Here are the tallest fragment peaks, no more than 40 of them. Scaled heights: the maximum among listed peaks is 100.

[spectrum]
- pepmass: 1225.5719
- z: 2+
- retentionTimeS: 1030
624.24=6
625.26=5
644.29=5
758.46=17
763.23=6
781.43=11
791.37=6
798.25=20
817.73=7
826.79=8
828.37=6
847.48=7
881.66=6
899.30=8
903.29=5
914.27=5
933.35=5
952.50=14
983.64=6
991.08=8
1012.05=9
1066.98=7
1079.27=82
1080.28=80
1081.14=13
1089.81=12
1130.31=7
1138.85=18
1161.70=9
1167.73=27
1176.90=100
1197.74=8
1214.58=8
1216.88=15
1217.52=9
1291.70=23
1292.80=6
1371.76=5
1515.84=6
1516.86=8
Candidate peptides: no reliable match
Measured neutral mass: 2449.129 Da

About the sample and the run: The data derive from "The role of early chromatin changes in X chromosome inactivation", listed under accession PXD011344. Sample organism: Mus musculus. Sample details: strain: TX1072 female embryonic stem cell line or derived clone; material: embryonic stem cell nuclear extract; extract: anti-FLAG immunoprecipitation, on-bead digest. The digesting enzyme was trypsin. The spectra come from Orbitrap Fusion, and fragmentation was by HCD. Fragment m/z values are accurate only to about 0.5.